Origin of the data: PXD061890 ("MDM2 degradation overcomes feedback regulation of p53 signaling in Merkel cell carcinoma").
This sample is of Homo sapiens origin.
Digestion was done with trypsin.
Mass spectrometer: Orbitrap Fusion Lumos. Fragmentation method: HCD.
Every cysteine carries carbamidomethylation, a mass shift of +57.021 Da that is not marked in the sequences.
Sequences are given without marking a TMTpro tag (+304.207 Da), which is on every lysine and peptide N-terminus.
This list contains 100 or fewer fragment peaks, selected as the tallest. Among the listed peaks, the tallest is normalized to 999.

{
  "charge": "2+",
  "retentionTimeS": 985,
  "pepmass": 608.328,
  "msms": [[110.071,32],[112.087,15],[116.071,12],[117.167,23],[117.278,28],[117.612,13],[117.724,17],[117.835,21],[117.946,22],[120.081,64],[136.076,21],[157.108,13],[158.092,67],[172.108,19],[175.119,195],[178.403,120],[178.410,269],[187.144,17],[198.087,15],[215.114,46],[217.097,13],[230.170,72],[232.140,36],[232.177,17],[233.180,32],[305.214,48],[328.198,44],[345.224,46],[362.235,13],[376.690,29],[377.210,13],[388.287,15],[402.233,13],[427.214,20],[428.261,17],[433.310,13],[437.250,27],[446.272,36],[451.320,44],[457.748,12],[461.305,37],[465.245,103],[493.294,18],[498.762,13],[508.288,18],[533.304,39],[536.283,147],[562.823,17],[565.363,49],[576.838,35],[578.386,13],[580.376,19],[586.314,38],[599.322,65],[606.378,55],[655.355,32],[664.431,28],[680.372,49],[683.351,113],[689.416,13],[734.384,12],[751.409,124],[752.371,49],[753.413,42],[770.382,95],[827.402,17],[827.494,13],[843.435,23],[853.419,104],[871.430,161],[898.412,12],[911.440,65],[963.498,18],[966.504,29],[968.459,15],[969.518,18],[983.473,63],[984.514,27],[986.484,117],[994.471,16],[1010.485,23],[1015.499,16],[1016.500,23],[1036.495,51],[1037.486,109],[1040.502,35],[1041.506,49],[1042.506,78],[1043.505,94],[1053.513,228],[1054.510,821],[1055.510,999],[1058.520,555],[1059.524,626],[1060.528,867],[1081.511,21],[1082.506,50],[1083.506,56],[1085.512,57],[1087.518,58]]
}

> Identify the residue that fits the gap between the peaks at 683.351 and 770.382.
The separation is 87.031, consistent with serine (S) at residue mass 87.032.

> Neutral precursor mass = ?
In daltons, 1214.641, from (m/z − 1.00728) × 2.

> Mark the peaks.
175.119: y1, 232.140: y2, 345.224: y3, 446.272: y4, 533.304: y5, 680.372: y6, 751.409: y7, 465.245: b1, 536.283: b2, 683.351: b3, 770.382: b4, 871.430: b5, 984.514: b6, 157.108: y1-H2O, 158.092: y1-NH3, 215.114: y2-NH3, 328.198: y3-NH3, 428.261: y4-H2O, 734.384: y7-NH3, 752.371: b4-H2O, 853.419: b5-H2O, 966.504: b6-H2O, 437.250: a1, 508.288: a2, 655.355: a3, 843.435: a5, 599.322: precursor-H2O++, 112.087: Imm-R-NH3, 120.081: Imm-F, 305.214: whole tag

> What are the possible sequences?
CAFSTLGR
ID confidence: 99%

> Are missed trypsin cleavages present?
No.

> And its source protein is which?
BLOC-2 complex member HPS3 (HPS3, Q969F9), residues 56 to 63.